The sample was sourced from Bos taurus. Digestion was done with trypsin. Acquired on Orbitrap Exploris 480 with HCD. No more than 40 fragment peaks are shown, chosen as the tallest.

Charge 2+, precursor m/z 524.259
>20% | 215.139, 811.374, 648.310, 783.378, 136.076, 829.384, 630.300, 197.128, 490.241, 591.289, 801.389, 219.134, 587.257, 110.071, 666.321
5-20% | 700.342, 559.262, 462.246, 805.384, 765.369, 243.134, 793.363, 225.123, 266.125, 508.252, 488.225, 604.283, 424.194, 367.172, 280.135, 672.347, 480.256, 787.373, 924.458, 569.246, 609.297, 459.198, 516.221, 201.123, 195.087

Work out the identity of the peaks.
219.134 y2 | 805.384 y8 | 243.134 b2 | 508.252 b5 | 609.297 b6 | 666.321 b7 | 829.384 b8 | 201.123 y2-H2O | 787.373 y8-H2O | 225.123 b2-H2O | 490.241 b5-H2O | 591.289 b6-H2O | 648.310 b7-H2O | 811.374 b8-H2O | 924.458 b9-H2O | 215.139 a2 | 480.256 a5 | 801.389 a8 | 195.087 int GH | 266.125 int AGH | 367.172 int AGHT | 459.198 int HTGY | 110.071 imm(H) | 136.076 imm(Y)

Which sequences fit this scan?
ELAGHTGYLS
Est. probability: 99%

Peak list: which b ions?
b2, b5, b6, b7 and b8.

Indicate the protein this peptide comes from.
Guanine nucleotide-binding protein G(I)/G(S)/G(T) subunit beta-1 (GNB1, P62871), residues 138 to 147.

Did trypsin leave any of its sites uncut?
No.

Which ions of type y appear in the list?
y2 and y8.